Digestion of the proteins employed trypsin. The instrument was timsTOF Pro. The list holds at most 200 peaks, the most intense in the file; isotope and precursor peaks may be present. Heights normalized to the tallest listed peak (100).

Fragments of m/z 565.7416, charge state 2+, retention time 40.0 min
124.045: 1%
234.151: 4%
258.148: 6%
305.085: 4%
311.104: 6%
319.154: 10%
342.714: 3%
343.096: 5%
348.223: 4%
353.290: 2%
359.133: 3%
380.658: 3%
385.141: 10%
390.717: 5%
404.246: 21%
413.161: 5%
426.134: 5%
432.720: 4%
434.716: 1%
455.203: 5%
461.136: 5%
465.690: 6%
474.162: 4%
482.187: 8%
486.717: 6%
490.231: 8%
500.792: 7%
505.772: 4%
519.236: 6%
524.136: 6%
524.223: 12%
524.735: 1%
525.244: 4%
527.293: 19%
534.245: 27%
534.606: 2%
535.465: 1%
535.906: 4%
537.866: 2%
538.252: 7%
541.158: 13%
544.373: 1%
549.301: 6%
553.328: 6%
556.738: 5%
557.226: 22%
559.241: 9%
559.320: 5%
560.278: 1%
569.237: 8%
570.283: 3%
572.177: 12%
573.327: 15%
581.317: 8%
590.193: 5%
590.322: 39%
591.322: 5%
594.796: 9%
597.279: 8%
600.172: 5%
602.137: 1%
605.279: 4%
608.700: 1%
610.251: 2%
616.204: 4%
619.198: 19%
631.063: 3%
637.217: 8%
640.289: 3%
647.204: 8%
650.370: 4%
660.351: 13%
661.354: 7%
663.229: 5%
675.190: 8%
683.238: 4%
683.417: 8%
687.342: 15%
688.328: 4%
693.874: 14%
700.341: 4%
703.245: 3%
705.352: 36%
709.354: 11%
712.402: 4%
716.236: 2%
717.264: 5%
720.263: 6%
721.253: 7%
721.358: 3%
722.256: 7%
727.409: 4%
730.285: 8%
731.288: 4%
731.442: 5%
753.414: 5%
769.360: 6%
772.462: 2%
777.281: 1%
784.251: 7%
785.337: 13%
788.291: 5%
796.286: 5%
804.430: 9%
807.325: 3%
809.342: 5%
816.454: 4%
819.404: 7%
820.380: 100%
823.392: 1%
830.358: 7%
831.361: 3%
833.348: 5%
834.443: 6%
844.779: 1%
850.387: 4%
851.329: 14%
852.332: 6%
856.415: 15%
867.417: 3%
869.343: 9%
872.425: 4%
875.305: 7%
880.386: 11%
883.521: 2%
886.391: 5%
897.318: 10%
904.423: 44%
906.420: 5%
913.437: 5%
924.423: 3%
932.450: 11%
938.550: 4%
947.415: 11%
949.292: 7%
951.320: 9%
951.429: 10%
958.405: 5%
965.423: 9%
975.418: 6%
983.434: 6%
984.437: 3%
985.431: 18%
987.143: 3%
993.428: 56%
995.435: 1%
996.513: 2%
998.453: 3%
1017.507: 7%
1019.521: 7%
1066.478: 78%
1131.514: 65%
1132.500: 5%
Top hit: M(+15.99)YDDWGLSK
Confidence: 99%
Mods: oxidation on M1
Elemental formula: C50H71N11O17S
Mass error: -5.6 ppm
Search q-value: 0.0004
Observed mass: 1129.469 Da
Residues whose order the peaks leave open: L7-K9
Peak identities: 820.38 y7, 590.32 y5, 705.35 y6, 557.23 precursor-NH3^2, 404.25 y4, 687.34 y6-H2O, 541.16 b4, 965.42 y8-H2O, 784.25 b6, 983.43 y8, 311.10 b2, 556.74 precursor-H2O^2, 591.32 y5+i, 426.13 b3, 474.16 int(DDWG), 688.33 y6-NH3, 984.44 y8+i, 359.13 int(DWG)